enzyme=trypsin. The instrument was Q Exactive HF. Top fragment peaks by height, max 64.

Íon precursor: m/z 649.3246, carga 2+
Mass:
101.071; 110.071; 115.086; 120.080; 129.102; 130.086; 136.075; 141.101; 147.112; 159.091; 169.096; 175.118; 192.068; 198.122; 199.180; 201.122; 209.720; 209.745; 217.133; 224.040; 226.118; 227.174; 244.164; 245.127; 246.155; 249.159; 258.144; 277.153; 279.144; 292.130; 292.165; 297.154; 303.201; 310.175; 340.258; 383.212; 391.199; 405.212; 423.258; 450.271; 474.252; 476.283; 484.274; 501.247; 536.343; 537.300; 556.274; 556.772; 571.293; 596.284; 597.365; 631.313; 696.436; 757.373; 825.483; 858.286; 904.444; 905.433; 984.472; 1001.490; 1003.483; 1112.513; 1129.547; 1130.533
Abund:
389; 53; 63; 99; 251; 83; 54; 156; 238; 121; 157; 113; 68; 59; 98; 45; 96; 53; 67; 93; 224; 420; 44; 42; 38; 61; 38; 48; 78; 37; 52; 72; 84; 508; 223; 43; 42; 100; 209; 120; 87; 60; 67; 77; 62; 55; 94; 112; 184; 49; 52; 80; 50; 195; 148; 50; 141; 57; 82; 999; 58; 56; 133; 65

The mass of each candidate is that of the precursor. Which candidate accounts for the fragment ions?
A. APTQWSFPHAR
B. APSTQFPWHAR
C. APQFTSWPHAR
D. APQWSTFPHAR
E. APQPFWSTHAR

Answer: E

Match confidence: 99%
Peak annotations: 101.071: imm. Q, 110.071: imm. H, 120.080: imm. F, 141.101: a2, 159.091: imm. W, 169.096: b2, 175.118: y1, 246.155: y2, 279.144: b3-H2O, 297.154: b3, 383.212: y3, 501.247: y8^2, 556.274: y9-H2O^2, 556.772: y9-H2O^2 M+1, 571.293: y5, 757.373: y6, 904.444: y7, 984.472: y8-NH3, 1001.490: y8, 1112.513: y9-NH3, 1129.547: y9
Likely interfering peptide: RLVDIVEPTEK (2+), giving 147.112: y1, 474.252: y4, 597.365: b5, 696.436: b6, 825.483: b7